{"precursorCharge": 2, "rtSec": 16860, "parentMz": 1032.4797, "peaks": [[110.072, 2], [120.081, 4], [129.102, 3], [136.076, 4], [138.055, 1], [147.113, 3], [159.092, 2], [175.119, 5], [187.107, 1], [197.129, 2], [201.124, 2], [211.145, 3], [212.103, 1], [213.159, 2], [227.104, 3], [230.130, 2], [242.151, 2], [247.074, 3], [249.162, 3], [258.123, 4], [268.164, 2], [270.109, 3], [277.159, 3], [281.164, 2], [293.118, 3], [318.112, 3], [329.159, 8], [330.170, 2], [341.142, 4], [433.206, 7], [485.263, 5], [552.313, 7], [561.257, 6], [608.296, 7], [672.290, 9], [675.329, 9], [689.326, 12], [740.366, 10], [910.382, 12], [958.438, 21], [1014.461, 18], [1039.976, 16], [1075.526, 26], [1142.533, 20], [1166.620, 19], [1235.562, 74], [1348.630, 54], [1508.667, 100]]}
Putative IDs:
  WAALNC(+57.02)LC(+57.02)C(+57.02)LLQQEER 99%
Mods: carbamidomethylation on C6, carbamidomethylation on C8 and carbamidomethylation on C9
Chemical formula: C86H138N26O27S3
Monoisotopic mass: 2062.9387 Da
Precursor error: +3.0 ppm
Explained intensity: 61%
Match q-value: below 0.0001
From protein: HEAT repeat-containing protein (BN1205_106360, B6KR25)
Residues: 442-457
Residues the ladder does not order: W1-A2, L4-N5, C9-L11
What each peak is: 1508.667 is y11+; 1235.562 is y9+; 1348.630 is y10+; 1075.526 is y8+; 689.326 is y5+; 672.290 is y5-NH3+; 329.159 is b3+; 433.206 is y3+; 561.257 is y4+; 175.119 is y1+; 258.123 is b2+; 242.151 is int. LQ; 159.092 is immonium W; 230.130 is a2+

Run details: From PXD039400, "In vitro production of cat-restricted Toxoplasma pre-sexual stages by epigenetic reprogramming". Organisms in this study: Homo sapiens and Toxoplasma gondii RH. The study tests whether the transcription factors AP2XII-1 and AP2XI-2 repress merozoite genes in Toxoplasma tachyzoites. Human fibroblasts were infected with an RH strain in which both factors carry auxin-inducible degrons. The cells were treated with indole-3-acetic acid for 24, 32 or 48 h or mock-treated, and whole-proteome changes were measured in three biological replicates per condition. Recorded for this sample: strain: RH AP2XII-1 mAID / AP2XI-2 mAID; material: infected human foreskin fibroblast cells; genotype: AP2XII-1 and AP2XI-2 conditional double knockdown (auxin-inducible degron); treatment: indole-3-acetic acid (AP2 depletion); time: 48 h; medium: DMEM with 10% fetal bovine serum. The sample was digested using trypsin. These spectra were measured on Q Exactive HF.